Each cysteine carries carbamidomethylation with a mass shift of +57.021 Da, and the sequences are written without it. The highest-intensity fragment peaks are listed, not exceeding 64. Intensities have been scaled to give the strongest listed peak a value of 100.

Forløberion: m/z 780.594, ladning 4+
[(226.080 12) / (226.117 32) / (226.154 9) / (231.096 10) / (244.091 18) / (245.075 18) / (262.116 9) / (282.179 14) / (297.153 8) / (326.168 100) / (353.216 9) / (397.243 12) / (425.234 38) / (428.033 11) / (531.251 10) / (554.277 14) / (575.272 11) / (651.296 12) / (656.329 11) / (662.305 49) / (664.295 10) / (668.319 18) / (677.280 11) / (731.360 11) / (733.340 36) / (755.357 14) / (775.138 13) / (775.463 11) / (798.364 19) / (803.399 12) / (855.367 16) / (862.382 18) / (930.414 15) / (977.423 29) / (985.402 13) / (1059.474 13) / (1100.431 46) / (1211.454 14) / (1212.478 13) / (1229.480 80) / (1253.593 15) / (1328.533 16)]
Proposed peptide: APLATGEDDDDEVPDLVENFDEASKNEAN - probable, 90%
Theoretical neutral mass: 3118.3375 Da
Bonds covered: 12 of 28
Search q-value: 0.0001
Order not fixed by the main ion series: A1-L3, T5-D8, P14-F20, K25-N29
Peak labels: 575.27 = y5, 662.31 = y6, 733.34 = y7, 862.38 = y8, 977.42 = y9, 282.18 = b3, 353.22 = b4, 755.36 = b8, 985.40 = b10, 1100.43 = b11, 1229.48 = b12, 1328.53 = b13, 1211.45 = b12-H2O, 226.08 = internal EN-H2O, 244.09 = internal EN, 245.08 = internal ED, 262.12 = internal NF, 326.17 = internal EVP, 425.23 = internal VPDL, 554.28 = internal PDLVE, 668.32 = internal PDLVEN

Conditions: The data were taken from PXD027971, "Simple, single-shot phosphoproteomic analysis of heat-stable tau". The study covers Macaca mulatta and Rattus norvegicus. Sample conditions: material: dorsolateral prefrontal cortex; time: 7 years of age; age group: young; extract: heat-stable fraction, TiO2 phosphopeptide enrichment. Proteins were digested with trypsin. Data were collected on Q Exactive.